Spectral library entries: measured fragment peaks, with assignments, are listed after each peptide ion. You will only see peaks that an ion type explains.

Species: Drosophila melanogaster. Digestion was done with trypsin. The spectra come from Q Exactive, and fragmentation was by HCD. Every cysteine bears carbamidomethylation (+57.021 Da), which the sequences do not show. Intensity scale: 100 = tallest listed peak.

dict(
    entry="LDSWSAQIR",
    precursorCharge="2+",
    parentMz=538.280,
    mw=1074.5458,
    mz=[101.071, 112.088, 158.092, 159.091, 175.119, 201.123, 229.118, 271.177, 287.134, 288.203, 316.151, 416.258, 487.295, 574.330, 760.413, 847.445, 944.446, 962.463],
    height=[20, 11, 27, 64, 92, 38, 43, 19, 12, 16, 8, 9, 33, 100, 41, 44, 8, 20],
    assignment=["immonium Q", "immonium R-NH3", "y1-NH3", "immonium W", "y1", "a2", "b2", "y2-NH3", "int(SAQ)", "y2", "b3", "y3", "y4", "y5", "y6", "y7", "y8-H2O", "y8"]
)
Estimated confidence: 99%

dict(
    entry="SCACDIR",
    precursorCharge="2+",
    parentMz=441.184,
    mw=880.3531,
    mz=[112.087, 129.112, 133.043, 157.109, 158.092, 175.119, 248.071, 271.178, 288.203, 347.102, 403.228, 546.237, 563.260, 634.296],
    height=[12, 6, 13, 6, 46, 66, 14, 9, 100, 15, 6, 5, 16, 35],
    assignment=["immonium R-NH3", "immonium R", "immonium C(cam)", "y1-H2O", "y1-NH3", "y1", "b2", "y2-NH3", "y2", "int(ACD)", "y3", "y4-NH3", "y4", "y5"]
)
Estimated confidence: 99%

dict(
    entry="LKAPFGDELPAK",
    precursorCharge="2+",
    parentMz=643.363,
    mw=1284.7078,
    mz=[120.081, 129.102, 130.087, 147.113, 200.139, 218.152, 224.175, 225.159, 242.186, 295.213, 297.193, 302.099, 302.150, 313.223, 315.203, 320.123, 358.161, 417.176, 428.286, 449.168, 487.255, 546.218, 557.330, 659.305, 858.436, 876.446, 973.498, 1044.536],
    height=[11, 100, 8, 13, 3, 7, 2, 2, 16, 5, 4, 3, 4, 14, 35, 3, 2, 19, 8, 2, 2, 10, 3, 10, 1, 7, 12, 5],
    assignment=["immonium F", "y1-H2O", "y1-NH3", "y1", "y2-H2O", "y2", "b2-H2O", "b2-NH3", "b2", "b3-H2O", "y3-H2O", "int(GDE)", "int(PFG)", "b3", "y3", "int(FGD)", "int(DEL)", "int(PFGD)", "y4", "int(FGDE)", "y9^2+", "int(PFGDE)", "y5", "int(PFGDEL)", "b8", "y8", "y9", "y10"]
)
Estimated confidence: 99%

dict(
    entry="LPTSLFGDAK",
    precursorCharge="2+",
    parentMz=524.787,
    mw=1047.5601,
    mz=[120.081, 129.102, 130.086, 147.113, 171.113, 181.098, 183.150, 199.107, 200.140, 201.123, 211.145, 218.150, 333.176, 390.198, 537.266, 650.348, 737.382, 838.431],
    height=[100, 84, 24, 42, 52, 15, 38, 21, 22, 24, 20, 78, 15, 30, 52, 18, 36, 54],
    assignment=["immonium F", "y1-H2O", "y1-NH3", "y1", "int(PT-CO)", "int(PT-H2O)", "a2", "int(PT)", "y2-H2O", "y2-NH3", "b2", "y2", "y3", "y4", "y5", "y6", "y7", "y8"]
)
Estimated confidence: 99%

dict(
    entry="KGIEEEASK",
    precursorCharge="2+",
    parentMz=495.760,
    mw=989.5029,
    mz=[101.107, 102.055, 129.102, 130.087, 147.113, 168.113, 169.097, 186.125, 216.134, 234.146, 271.211, 300.154, 370.123, 388.133, 410.239, 416.217, 428.248, 429.198, 434.222, 545.254, 557.290, 563.268, 674.292, 686.332, 692.308, 757.376, 805.390, 844.408, 862.417],
    height=[7, 8, 100, 33, 44, 3, 8, 14, 8, 20, 2, 5, 5, 5, 3, 5, 3, 5, 8, 4, 5, 6, 3, 5, 9, 3, 5, 3, 16],
    assignment=["a1", "immonium E", "y1-H2O", "y1-NH3", "y1", "b2-H2O", "b2-NH3", "b2", "y2-H2O", "y2", "a3", "int(GIE)", "int(EEE-H2O)", "int(EEE)", "b4-H2O", "y4-H2O", "b4", "int(GIEE)", "y4", "y5-H2O", "b5", "y5", "y6-H2O", "b6", "y6", "b7", "y7", "b8", "y8"]
)
Estimated confidence: 99%

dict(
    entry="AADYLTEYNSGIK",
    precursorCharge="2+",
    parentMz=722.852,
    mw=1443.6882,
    mz=[115.087, 129.102, 130.086, 136.076, 143.082, 147.113, 187.072, 197.129, 202.083, 203.102, 213.087, 215.140, 231.098, 249.160, 251.102, 258.108, 260.197, 277.154, 278.114, 279.097, 317.218, 350.134, 365.145, 372.190, 386.238, 392.181, 393.177, 404.251, 421.173, 422.169, 501.268, 518.295, 681.358, 810.397, 911.448, 1024.533],
    height=[39, 12, 11, 99, 56, 22, 7, 5, 8, 5, 5, 5, 15, 17, 58, 100, 6, 8, 8, 20, 18, 10, 6, 4, 3, 8, 22, 35, 4, 4, 5, 17, 29, 16, 42, 19],
    assignment=["a2", "y1-H2O", "y1-NH3", "immonium Y", "b2", "y1", "int(AD)", "int(LT-H2O)", "int(NS)", "int(TE-CO)", "int(TE-H2O)", "int(LT)", "int(TE)", "int(YL-CO)", "int(DY-CO)", "b3", "y2", "int(YL)", "int(YN)", "int(DY)", "y3", "int(ADY)", "int(YNS)", "int(NSGI)", "y4-H2O", "int(DYL)", "a4", "y4", "b4", "int(YNSG)", "y5-NH3", "y5", "y6", "y7", "y8", "y9"]
)
Estimated confidence: 99%